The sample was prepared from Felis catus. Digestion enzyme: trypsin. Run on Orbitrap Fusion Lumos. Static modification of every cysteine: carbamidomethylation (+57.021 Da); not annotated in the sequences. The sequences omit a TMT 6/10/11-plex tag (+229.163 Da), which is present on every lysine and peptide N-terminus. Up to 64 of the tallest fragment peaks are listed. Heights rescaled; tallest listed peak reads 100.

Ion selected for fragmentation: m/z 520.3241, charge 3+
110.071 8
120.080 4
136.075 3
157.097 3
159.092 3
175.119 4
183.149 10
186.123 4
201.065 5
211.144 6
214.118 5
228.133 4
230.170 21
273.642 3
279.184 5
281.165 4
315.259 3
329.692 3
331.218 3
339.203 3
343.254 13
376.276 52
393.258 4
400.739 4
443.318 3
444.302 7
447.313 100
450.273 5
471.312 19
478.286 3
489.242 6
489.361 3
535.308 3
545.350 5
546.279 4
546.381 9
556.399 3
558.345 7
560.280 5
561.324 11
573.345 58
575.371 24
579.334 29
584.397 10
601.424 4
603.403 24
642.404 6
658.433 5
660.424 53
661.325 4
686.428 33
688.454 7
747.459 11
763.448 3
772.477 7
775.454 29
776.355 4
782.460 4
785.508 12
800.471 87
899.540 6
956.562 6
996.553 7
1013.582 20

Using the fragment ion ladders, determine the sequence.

The precursor is at m/z 520.3241, its charge is 3+, and its neutral mass is 1557.950 Da.

y ions: C-terminus first, starting mass water plus a proton (19.018):
y1 376.276: +357.258 = K(+229.16)
y2 447.313: +71.037 = A
y3 546.381: +99.068 = V
y4 603.403: +57.022 = G
y5 660.424: +57.021 = G
Subtract the last y ion from the whole peptide (MH+): 898.53 = a stretch of undetermined residues

The b-ion series, read from the N-terminus, with a start of 1.007 (one proton):
b1 343.254: +342.247 = L/I with the terminal +229.16
b2 444.302: +101.048 = T
b3 573.345: +129.043 = E
b4 686.428: +113.083 = L/I
b5 800.471: +114.043 = N
b6 899.540: +99.069 = V
b7 956.562: +57.022 = G
b8 1013.582: +57.020 = G
Beyond the last b ion, up to the whole peptide (MH+, less water): 527.37 = a stretch of undetermined residues

The matched sequence, ITEINVGGVAK, has a theoretical mass of 1557.950 Da. The ladders do not distinguish L from I.

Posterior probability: 99%
Fragment annotation:
m/z 157.10: int. VG
m/z 186.12: int. NV-CO
m/z 214.12: int. NV
m/z 228.13: int. IN
m/z 230.17: whole tag
m/z 315.26: a(1)
m/z 343.25: b(1)
m/z 376.28: y(1)
m/z 444.30: b(2)
m/z 447.31: y(2)
m/z 545.35: a(3)
m/z 546.38: y(3)
m/z 573.35: b(3)
m/z 603.40: y(4)
m/z 658.43: a(4)
m/z 660.42: y(5)
m/z 686.43: b(4)
m/z 772.48: a(5)
m/z 782.46: b(5)-H2O
m/z 800.47: b(5)
m/z 899.54: b(6)
m/z 956.56: b(7)
m/z 996.55: b(8)-NH3
m/z 1013.58: b(8)